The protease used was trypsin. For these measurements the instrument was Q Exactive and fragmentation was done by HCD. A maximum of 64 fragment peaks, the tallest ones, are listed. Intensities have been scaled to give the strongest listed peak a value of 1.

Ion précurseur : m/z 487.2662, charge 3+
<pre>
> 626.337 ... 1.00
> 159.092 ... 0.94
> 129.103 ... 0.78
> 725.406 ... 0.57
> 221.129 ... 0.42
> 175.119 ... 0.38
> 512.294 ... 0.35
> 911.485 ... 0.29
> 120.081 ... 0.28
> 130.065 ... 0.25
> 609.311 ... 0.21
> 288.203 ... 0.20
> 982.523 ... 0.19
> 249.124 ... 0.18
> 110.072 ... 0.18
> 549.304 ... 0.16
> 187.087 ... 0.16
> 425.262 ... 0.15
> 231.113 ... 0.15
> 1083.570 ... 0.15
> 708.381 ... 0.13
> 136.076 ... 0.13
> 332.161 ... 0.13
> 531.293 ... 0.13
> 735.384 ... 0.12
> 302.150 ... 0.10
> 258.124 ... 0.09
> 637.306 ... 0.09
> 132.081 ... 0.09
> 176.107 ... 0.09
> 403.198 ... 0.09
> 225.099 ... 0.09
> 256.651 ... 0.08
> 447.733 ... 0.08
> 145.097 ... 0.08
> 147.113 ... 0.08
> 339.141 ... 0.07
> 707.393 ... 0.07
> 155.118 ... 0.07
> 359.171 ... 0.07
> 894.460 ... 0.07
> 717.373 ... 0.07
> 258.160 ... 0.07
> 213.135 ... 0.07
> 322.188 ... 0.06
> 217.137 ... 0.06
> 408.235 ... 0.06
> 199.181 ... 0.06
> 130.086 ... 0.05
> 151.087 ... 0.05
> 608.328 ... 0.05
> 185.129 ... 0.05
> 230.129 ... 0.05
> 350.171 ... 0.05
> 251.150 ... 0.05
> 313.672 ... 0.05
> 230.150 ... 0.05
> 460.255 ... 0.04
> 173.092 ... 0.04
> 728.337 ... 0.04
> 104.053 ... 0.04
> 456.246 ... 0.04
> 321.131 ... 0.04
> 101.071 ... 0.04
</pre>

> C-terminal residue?
The residue is arginine (R).

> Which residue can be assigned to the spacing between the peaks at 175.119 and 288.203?
Peak-to-peak difference 113.084; matches leucine or isoleucine (L/I), residue mass 113.084.

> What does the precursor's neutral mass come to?
Applying (m/z − 1.00728) × 3 yields 1458.777 Da.

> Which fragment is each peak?
175.119 [y1] | 288.203 [y2] | 425.262 [y3] | 213.135 [y3++] | 512.294 [y4] | 256.651 [y4++] | 626.337 [y5] | 313.672 [y5++] | 725.406 [y6] | 911.485 [y7] | 456.246 [y7++] | 982.523 [y8] | 1083.570 [y9] | 230.150 [b2] | 549.304 [b5] | 735.384 [b6] | 408.235 [y3-NH3] | 608.328 [y5-H2O] | 609.311 [y5-NH3] | 707.393 [y6-H2O] | 708.381 [y6-NH3] | 894.460 [y7-NH3] | 447.733 [y7-NH3++] | 460.255 [b4-H2O] | 531.293 [b5-H2O] | 717.373 [b6-H2O] | 145.097 [int(TA-CO)] | 173.092 [int(TA)] | 221.129 [int(TF-CO)] | 225.099 [int(SH)] | 230.129 [int(AW-CO)] | 231.113 [int(TF-H2O)] | 249.124 [int(TF)] | 251.150 [int(HL)] | 258.124 [int(AW)] | 321.131 [int(NSH-H2O)] | 332.161 [int(TFT-H2O)] | 339.141 [int(NSH)] | 350.171 [int(TFT)] | 359.171 [int(TAW)] | 110.072 [H immonium] | 120.081 [F immonium] | 159.092 [W immonium]

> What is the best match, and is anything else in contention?
KTFTAWVNSHLR - 99%

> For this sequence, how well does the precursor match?
The expected m/z is 487.2650, making the error +2.5 ppm.

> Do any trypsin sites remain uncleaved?
1, C-terminal to K1.

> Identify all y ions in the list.
y1, y2, y3, y4, y5, y6, y7, y8 and y9.